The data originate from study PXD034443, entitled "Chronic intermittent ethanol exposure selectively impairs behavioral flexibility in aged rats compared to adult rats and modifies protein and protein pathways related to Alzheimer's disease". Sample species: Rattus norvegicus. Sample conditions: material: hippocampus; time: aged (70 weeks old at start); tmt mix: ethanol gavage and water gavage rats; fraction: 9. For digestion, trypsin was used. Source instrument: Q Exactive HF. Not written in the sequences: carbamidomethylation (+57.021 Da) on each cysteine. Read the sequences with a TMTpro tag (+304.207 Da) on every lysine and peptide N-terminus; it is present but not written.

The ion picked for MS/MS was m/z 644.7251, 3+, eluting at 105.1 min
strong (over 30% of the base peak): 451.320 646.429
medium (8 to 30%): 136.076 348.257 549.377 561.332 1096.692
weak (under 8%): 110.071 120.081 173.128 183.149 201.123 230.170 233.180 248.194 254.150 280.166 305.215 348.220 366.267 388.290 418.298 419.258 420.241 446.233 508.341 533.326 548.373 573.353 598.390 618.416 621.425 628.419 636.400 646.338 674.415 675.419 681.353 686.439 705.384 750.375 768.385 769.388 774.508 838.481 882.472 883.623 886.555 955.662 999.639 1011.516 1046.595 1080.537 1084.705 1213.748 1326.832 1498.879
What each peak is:
| m/z | ion |
|---|---|
| 561.332 | b3 +AAN |
| 674.415 | b4 +I |
| 348.257 | a1 |
| 136.076 | immonium Y |
| 305.215 | whole tag |
Top candidate: AANIYPLSLLLNLGR
Posterior probability: 0.55
Measured neutral mass: 1931.153 Da